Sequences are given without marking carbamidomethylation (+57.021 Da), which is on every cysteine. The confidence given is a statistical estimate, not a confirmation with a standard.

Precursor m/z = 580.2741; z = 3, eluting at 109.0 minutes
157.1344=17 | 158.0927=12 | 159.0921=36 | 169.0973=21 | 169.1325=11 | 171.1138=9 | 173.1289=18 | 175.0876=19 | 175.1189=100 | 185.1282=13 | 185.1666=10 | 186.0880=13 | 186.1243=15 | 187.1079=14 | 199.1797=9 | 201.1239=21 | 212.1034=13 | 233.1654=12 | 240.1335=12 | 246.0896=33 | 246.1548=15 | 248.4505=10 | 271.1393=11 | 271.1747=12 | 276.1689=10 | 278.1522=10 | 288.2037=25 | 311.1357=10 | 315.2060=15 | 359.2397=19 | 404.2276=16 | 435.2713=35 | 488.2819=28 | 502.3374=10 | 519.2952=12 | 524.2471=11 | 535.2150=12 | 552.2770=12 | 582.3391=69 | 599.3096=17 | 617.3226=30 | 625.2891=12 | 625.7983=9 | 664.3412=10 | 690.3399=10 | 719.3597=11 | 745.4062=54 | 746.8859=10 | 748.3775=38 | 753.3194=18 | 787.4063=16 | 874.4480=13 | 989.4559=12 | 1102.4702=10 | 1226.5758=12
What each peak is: 158.0927 y1-NH3, 159.0921 imm. W, 175.1189 y1, 271.1747 y2-NH3, 276.1689 b2, 288.2037 y2, 404.2276 b3, 435.2713 y3, 582.3391 y4, 745.4062 y5, 874.4480 y6, 989.4559 y7
Possible identities: {"FKQWCDEYFFLR": "high, 99%"}
Calculated monoisotopic mass: 1737.7973 Da
Precursor mass error: +1.8 ppm
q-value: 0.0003
Protein's organism: Cupriavidus metallidurans
Order not fixed by the main ion series: F1-K2, W4-C5

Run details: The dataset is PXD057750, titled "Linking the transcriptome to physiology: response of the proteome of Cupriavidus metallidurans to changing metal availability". The material is from Cupriavidus metallidurans CH34. The sample: medium: Tris-buffered mineral salt medium with sodium gluconate. Digestion was done with trypsin. Acquisition details: instrument Orbitrap Exploris 480, fragmentation HCD.